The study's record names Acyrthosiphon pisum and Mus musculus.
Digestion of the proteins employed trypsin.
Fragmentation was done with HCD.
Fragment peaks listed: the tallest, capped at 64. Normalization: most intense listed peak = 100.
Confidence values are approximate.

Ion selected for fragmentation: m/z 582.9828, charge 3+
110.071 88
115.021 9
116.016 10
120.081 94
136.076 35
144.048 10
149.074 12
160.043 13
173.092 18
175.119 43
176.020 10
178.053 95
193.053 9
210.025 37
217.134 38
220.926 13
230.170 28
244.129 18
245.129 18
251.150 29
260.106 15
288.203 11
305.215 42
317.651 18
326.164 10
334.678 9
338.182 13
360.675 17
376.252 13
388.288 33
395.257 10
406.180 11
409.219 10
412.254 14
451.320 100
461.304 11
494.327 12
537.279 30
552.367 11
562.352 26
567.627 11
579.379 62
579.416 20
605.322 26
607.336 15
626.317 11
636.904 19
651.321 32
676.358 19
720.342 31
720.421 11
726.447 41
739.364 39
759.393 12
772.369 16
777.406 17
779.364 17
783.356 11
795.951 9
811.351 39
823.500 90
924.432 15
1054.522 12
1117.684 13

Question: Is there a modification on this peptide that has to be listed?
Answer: The answer is yes: carbamidomethylation on C7 and a TMTpro tag on K12.

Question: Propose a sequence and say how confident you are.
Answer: LHSAQNC(+57.02)LPFQK(+304.21) 99%

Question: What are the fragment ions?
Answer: 451.320 [y1]; 120.081 [imm F]; 823.500 [y4]; 110.071 [imm H]; 579.379 [y2]; 305.215 [cleaved tag]; 726.447 [y3]; 811.351 [b7]; 217.134 [PF-28 internal]; 651.321 [b6]; 537.279 [b5]; 251.150 [b2]; 562.352 [y2-17]; 245.129 [PF internal]; 317.651 [b6-17(2+)]; 924.432 [b8]; 412.254 [y4(2+)]; 338.182 [b3]; 783.356 [a7]; 406.180 [b7(2+)]; 326.164 [b6(2+)]; 409.219 [b4]

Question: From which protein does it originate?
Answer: Phosphoinositide 3-kinase regulatory subunit 4 (Pik3r4, Q8VD65, Mus musculus), residues 78 to 89.

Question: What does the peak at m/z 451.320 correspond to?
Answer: At m/z 451.320: y1, corresponding to the last residue (K), charge 1+.